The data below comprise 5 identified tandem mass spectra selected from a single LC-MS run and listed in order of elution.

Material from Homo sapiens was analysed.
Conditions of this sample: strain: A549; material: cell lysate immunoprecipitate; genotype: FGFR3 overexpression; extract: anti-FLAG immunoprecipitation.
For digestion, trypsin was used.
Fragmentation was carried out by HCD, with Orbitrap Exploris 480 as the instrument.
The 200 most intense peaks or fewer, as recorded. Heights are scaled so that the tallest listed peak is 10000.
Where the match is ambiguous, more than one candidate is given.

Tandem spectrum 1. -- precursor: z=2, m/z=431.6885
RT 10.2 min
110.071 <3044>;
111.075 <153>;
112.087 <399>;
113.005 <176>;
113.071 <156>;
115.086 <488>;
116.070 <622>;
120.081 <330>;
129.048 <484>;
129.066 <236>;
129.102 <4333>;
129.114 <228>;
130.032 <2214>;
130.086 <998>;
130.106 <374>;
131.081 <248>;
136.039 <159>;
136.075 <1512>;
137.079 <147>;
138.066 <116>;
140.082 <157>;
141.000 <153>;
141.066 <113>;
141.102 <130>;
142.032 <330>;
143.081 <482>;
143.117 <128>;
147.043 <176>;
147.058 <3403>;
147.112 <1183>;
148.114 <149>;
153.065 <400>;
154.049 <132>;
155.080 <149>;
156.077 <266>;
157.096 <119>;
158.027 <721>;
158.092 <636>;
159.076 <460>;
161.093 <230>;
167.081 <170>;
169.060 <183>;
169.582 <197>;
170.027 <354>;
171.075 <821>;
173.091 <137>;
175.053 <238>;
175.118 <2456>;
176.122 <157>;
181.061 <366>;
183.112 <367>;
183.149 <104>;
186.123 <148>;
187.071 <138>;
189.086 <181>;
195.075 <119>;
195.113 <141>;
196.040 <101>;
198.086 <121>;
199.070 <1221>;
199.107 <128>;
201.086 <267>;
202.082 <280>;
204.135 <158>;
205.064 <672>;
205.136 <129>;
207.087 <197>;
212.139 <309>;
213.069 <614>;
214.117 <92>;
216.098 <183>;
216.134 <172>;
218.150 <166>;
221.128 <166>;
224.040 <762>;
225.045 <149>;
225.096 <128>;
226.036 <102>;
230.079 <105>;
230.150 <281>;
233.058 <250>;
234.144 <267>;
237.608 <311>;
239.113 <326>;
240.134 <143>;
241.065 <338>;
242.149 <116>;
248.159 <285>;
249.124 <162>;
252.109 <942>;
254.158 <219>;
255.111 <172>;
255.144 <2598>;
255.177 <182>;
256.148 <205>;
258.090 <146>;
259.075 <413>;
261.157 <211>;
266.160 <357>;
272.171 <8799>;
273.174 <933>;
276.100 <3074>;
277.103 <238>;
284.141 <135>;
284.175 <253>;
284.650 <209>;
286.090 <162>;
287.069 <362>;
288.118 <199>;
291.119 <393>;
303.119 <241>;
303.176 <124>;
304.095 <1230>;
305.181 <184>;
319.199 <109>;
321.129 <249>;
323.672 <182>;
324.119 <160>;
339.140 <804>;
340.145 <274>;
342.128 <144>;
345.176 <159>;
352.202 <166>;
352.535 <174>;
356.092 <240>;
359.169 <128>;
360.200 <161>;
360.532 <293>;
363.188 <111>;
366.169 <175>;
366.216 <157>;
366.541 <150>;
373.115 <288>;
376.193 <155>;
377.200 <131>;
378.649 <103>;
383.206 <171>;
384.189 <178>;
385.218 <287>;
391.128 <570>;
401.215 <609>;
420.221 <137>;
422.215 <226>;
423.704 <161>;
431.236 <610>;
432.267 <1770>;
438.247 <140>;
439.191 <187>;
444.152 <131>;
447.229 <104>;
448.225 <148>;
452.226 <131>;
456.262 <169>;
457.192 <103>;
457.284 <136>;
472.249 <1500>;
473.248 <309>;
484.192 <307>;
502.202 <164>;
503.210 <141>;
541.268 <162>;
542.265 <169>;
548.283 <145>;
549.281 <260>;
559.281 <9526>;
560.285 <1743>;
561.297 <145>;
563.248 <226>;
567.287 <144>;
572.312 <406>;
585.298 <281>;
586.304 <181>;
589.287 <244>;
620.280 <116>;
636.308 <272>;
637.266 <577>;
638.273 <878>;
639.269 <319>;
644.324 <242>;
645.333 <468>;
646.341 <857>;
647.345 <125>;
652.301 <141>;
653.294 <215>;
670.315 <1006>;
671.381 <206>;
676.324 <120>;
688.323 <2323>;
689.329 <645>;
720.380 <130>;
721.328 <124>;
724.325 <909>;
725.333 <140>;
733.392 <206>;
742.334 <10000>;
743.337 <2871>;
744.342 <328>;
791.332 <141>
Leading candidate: C[+71.0371]ESAEPR (0.90)
Ion assignments:
| m/z | ion |
|---|---|
| 112.087 | imm. R-NH3 |
| 129.114 | imm. R |
| 131.081 | int(SA-CO) |
| 141.066 | int(SA-H2O) |
| 147.058 | a1+ |
| 158.092 | y1-NH3+ |
| 159.076 | int(SA) |
| 173.091 | int(AE-CO) |
| 175.118 | y1+ |
| 176.122 | y1+ M+1 |
| 201.086 | int(AE) |
| 254.158 | y2-H2O+ |
| 255.144 | y2-NH3+ |
| 256.148 | y2-NH3+ M+1 |
| 272.171 | y2+ |
| 273.174 | y2+ M+1 |
| 276.100 | a2+ |
| 277.103 | a2+ M+1 |
| 288.118 | int(ESA) |
| 304.095 | b2+ |
| 373.115 | b3-H2O+ |
| 383.206 | y3-H2O+ |
| 384.189 | y3-NH3+ |
| 391.128 | b3+ |
| 401.215 | y3+ |
| 444.152 | b4-H2O+ |
| 472.249 | y4+ |
| 541.268 | y5-H2O+ |
| 559.281 | y5+ |
| 560.285 | y5+ M+1 |
| 670.315 | y6-H2O+ |
| 688.323 | y6+ |
| 689.329 | y6+ M+1 |

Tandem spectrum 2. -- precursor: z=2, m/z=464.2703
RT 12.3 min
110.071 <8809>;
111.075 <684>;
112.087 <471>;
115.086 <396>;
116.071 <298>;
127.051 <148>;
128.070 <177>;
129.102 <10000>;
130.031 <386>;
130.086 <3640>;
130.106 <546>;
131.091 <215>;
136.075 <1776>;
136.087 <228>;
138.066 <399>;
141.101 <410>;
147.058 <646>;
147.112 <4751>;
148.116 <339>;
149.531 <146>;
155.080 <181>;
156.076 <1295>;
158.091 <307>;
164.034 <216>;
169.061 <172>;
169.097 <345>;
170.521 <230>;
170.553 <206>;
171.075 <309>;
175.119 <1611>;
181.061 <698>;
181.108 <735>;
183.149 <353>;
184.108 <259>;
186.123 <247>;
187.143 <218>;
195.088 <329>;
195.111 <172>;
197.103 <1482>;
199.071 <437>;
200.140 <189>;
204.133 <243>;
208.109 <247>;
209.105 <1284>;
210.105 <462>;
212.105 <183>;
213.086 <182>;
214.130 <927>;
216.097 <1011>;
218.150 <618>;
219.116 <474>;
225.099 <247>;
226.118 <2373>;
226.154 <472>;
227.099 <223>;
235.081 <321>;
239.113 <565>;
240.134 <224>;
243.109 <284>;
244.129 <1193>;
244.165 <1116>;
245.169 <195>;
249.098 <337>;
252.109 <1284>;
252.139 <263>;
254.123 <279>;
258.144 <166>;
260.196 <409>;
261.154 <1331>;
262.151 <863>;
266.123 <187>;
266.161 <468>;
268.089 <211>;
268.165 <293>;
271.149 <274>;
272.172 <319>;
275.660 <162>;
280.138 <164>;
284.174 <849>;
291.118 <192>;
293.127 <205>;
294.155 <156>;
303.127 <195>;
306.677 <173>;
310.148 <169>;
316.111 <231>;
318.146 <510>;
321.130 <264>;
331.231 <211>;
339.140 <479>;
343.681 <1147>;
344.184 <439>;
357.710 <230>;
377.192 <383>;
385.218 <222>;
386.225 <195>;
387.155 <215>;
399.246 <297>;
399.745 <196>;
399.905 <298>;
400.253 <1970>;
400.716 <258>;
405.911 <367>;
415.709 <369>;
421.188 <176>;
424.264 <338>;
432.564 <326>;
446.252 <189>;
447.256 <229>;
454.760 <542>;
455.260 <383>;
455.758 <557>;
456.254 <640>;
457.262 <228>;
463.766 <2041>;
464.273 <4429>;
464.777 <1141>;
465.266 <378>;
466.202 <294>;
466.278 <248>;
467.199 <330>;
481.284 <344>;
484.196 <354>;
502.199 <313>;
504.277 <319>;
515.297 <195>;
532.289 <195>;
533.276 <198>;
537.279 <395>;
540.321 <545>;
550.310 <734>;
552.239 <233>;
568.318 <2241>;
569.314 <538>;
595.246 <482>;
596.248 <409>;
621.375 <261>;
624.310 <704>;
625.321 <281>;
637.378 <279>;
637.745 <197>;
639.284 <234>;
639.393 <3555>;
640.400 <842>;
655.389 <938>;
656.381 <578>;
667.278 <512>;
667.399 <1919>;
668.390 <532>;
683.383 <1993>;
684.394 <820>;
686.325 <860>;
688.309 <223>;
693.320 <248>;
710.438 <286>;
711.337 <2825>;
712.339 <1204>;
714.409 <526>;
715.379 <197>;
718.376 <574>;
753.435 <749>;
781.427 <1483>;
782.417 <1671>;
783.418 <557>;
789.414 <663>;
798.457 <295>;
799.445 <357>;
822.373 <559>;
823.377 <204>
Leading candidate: GRPIGSVNK (0.99)
Ion assignments:
| m/z | ion |
|---|---|
| 112.087 | imm. R-NH3 |
| 129.102 | y1-H2O+ |
| 130.086 | y1-NH3+ |
| 130.106 | y1-H2O+ M+1 |
| 131.091 | y1-NH3+ M+1 |
| 147.112 | y1+ |
| 148.116 | y1+ M+1 |
| 197.103 | b2-NH3+ |
| 214.130 | b2+ |
| 240.134 | int(IGS-H2O) |
| 244.129 | y2-NH3+ |
| 258.144 | int(IGS) |
| 261.154 | y2+ |
| 268.165 | int(PIG) |
| 275.660 | b6-H2O++ |
| 294.155 | b3-NH3+ |
| 357.710 | y7++ |
| 424.264 | b4+ |
| 447.256 | y4+ |
| 455.758 | prec-NH3++ |
| 464.273 | prec++ |
| 464.777 | prec++ M+1 |
| 481.284 | b5+ |
| 504.277 | y5+ |
| 540.321 | a6+ |
| 550.310 | b6-H2O+ |
| 568.318 | b6+ |
| 714.409 | y7+ |
| 753.435 | a8+ |
| 781.427 | b8+ |
Probable second peptide in the scan: HAAADEALK, charge 2, m/z 463.24; its peaks: y2+ 260.196, b3+ 280.138, y3+ 331.231, b5+ 466.202, b6+ 595.246

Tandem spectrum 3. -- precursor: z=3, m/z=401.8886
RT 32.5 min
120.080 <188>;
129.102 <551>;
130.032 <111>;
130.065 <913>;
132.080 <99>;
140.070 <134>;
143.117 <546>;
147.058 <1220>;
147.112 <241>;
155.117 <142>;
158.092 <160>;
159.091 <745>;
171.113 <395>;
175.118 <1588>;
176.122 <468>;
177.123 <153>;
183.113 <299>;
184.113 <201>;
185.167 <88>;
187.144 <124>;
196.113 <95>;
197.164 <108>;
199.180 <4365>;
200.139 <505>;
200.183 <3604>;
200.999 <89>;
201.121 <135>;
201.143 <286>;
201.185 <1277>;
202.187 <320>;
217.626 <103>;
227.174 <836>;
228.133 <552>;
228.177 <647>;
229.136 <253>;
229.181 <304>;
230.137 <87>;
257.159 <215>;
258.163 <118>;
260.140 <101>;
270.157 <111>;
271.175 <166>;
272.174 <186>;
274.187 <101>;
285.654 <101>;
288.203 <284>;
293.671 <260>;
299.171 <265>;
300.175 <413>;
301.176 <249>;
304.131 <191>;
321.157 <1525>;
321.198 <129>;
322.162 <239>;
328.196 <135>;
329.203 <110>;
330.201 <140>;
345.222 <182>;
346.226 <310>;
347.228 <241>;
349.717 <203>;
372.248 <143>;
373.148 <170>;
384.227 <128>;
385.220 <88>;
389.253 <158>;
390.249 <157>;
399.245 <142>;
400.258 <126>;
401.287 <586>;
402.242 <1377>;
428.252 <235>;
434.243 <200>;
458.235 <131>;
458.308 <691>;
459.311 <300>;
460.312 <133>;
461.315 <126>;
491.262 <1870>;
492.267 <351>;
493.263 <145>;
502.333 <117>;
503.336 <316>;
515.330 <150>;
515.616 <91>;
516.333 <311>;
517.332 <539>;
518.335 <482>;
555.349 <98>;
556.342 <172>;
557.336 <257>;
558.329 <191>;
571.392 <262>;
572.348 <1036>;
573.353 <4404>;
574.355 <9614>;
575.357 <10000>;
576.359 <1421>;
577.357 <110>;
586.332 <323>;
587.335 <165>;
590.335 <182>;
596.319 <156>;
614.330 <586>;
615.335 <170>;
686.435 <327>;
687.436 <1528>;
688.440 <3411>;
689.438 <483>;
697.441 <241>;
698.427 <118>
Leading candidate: KLGEWVGLC[+71.0371]K (0.90)
Ion assignments:
| m/z | ion |
|---|---|
| 129.102 | y1-H2O+ |
| 147.112 | y1+ |
| 159.091 | imm. W |
| 217.626 | y3++ |
| 304.131 | y2-NH3+ |
| 321.157 | y2+ |
| 322.162 | y2+ M+1 |
| 400.258 | a4+ |
| 428.252 | b4+ |
| 434.243 | y3+ |
| 491.262 | y4+ |
| 492.267 | y4+ M+1 |
| 586.332 | a5+ |
| 587.335 | a5+ M+1 |
| 590.335 | y5+ |
| 596.319 | b5-H2O+ |
| 614.330 | b5+ |
| 615.335 | b5+ M+1 |

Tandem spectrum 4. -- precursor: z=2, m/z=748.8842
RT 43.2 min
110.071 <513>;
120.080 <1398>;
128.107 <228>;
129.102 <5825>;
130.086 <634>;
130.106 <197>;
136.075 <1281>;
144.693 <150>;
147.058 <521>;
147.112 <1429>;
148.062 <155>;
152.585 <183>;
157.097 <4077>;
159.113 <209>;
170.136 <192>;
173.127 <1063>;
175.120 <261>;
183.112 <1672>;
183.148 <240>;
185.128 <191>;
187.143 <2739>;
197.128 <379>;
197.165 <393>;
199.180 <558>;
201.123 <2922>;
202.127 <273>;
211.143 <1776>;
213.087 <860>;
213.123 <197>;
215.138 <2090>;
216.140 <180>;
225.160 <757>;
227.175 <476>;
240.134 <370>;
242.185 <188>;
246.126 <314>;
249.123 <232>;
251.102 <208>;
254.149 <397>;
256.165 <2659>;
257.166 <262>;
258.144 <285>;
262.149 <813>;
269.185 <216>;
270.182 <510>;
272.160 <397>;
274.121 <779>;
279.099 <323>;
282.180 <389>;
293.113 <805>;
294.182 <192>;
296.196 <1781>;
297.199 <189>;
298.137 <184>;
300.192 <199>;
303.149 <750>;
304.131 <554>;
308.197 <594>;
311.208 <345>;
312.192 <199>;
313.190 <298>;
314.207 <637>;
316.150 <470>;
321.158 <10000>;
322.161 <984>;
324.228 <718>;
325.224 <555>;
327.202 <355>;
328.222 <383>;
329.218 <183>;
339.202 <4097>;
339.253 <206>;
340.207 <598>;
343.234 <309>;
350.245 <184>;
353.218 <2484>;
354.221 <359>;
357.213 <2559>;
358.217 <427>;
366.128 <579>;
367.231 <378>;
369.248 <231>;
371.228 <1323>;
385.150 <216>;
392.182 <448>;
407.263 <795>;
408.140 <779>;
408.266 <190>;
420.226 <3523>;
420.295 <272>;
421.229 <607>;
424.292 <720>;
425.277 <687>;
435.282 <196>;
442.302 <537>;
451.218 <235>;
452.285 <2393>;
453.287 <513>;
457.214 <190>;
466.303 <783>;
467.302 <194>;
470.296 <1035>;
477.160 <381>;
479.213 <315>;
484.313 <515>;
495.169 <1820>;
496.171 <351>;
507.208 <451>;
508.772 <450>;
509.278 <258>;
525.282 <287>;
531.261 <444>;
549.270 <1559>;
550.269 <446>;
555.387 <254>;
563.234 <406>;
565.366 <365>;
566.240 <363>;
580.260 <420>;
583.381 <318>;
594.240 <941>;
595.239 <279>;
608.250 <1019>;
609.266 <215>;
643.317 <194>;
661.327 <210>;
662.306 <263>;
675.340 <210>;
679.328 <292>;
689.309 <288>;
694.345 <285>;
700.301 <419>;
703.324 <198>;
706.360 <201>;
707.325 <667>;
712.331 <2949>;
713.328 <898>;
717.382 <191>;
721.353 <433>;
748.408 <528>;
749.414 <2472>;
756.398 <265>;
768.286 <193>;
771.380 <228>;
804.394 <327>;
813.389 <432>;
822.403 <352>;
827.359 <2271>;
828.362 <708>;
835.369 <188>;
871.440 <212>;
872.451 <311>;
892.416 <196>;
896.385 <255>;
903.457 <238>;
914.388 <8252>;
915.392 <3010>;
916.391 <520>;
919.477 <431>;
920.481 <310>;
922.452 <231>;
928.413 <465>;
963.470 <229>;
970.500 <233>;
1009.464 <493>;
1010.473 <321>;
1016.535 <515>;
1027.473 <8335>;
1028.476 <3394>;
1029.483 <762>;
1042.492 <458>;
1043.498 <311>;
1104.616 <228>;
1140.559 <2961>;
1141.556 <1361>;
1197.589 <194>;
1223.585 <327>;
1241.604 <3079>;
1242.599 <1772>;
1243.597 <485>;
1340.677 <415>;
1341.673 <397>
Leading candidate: GVVTLLSDYEVC[+71.0371]K (0.90)
Ion assignments:
| m/z | ion |
|---|---|
| 129.102 | a2+ |
| 130.086 | y1-NH3+ |
| 130.106 | a2+ M+1 |
| 136.075 | imm. Y |
| 147.112 | y1+ |
| 157.097 | b2+ |
| 173.127 | int(VT-CO) |
| 183.112 | int(VT-H2O) |
| 187.143 | int(TL-CO) |
| 197.128 | int(TL-H2O) |
| 199.180 | int(LL-CO) |
| 201.123 | int(VT) |
| 202.127 | int(VT) M+1 |
| 215.138 | int(TL) |
| 216.140 | int(TL) M+1 |
| 227.175 | int(LL) |
| 246.126 | int(VC[+71.0371]-CO) |
| 251.102 | int(DY-CO) |
| 256.165 | b3+ |
| 257.166 | b3+ M+1 |
| 274.121 | int(VC[+71.0371]) |
| 279.099 | int(DY) |
| 282.180 | int(VVT-H2O) |
| 293.113 | int(YE) |
| 296.196 | int(VTL-H2O) |
| 297.199 | int(VTL-H2O) M+1 |
| 298.137 | int(LSD-H2O) |
| 300.192 | int(VVT) |
| 303.149 | y2-H2O+ |
| 304.131 | y2-NH3+ |
| 314.207 | int(VTL) |
| 316.150 | int(LSD) |
| 321.158 | y2+ |
| 322.161 | y2+ M+1 |
| 328.222 | int(TLL) |
| 329.218 | a4+ |
| 339.202 | b4-H2O+ |
| 340.207 | b4-H2O+ M+1 |
| 357.213 | b4+ |
| 358.217 | b4+ M+1 |
| 366.128 | int(SDY) |
| 392.182 | int(YEV) |
| 408.140 | int(DYE) |
| 420.226 | y3+ |
| 421.229 | y3+ M+1 |
| 442.302 | a5+ |
| 452.285 | b5-H2O+ |
| 453.287 | b5-H2O+ M+1 |
| 470.296 | b5+ |
| 479.213 | int(LSDY) |
| 495.169 | int(SDYE) |
| 496.171 | int(SDYE) M+1 |
| 507.208 | int(DYEV) |
| 531.261 | y4-H2O+ |
| 549.270 | y4+ |
| 550.269 | y4+ M+1 |
| 555.387 | a6+ |
| 565.366 | b6-H2O+ |
| 583.381 | b6+ |
| 712.331 | y5+ |
| 713.328 | y5+ M+1 |
| 827.359 | y6+ |
| 828.362 | y6+ M+1 |
| 896.385 | y7-H2O+ |
| 914.388 | y7+ |
| 915.392 | y7+ M+1 |
| 916.391 | y7+ M+2 |
| 1009.464 | y8-H2O+ |
| 1010.473 | y8-H2O+ M+1 |
| 1027.473 | y8+ |
| 1028.476 | y8+ M+1 |
| 1029.483 | y8+ M+2 |
| 1140.559 | y9+ |
| 1141.556 | y9+ M+1 |
| 1223.585 | y10-H2O+ |
| 1241.604 | y10+ |
| 1242.599 | y10+ M+1 |
| 1243.597 | y10+ M+2 |
| 1340.677 | y11+ |
| 1341.673 | y11+ M+1 |

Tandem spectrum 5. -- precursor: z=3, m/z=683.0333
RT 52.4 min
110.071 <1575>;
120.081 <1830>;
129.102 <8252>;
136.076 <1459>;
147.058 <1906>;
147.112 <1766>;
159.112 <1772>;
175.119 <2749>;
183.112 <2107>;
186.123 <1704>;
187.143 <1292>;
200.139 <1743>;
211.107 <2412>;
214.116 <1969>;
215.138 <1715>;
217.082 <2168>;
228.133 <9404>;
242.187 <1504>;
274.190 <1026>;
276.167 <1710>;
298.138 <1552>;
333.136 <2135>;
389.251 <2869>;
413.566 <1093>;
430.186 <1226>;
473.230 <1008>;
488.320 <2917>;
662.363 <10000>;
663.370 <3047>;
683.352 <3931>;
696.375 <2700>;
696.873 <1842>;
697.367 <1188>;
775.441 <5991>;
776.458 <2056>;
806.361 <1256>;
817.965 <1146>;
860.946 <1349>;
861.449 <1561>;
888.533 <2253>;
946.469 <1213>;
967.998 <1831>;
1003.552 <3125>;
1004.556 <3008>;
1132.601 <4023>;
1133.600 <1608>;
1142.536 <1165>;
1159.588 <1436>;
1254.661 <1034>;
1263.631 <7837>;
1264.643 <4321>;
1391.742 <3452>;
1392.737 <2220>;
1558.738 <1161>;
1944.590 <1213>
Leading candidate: INVSEIKMEDILC[+71.0371]VLTR (0.90)
Ion assignments:
| m/z | ion |
|---|---|
| 175.119 | y1+ |
| 186.123 | y3-H2O++ |
| 187.143 | int(LT-CO) |
| 200.139 | a2+ |
| 211.107 | b2-NH3+ |
| 214.116 | int(NV) |
| 215.138 | int(LT) |
| 217.082 | int(SE) |
| 228.133 | b2+ |
| 242.187 | int(IK) |
| 276.167 | y2+ |
| 389.251 | y3+ |
| 488.320 | y4+ |
| 662.363 | y5+ |
| 663.370 | y5+ M+1 |
| 696.375 | y11++ |
| 696.873 | y11++ M+1 |
| 775.441 | y6+ |
| 860.946 | y14++ |
| 861.449 | y14++ M+1 |
| 888.533 | y7+ |
| 1003.552 | y8+ |
| 1004.556 | y8+ M+1 |
| 1132.601 | y9+ |
| 1133.600 | y9+ M+1 |
| 1142.536 | b10-NH3+ |
| 1159.588 | b10+ |
| 1254.661 | b11-H2O+ |
| 1263.631 | y10+ |
| 1264.643 | y10+ M+1 |
| 1391.742 | y11+ |
| 1392.737 | y11+ M+1 |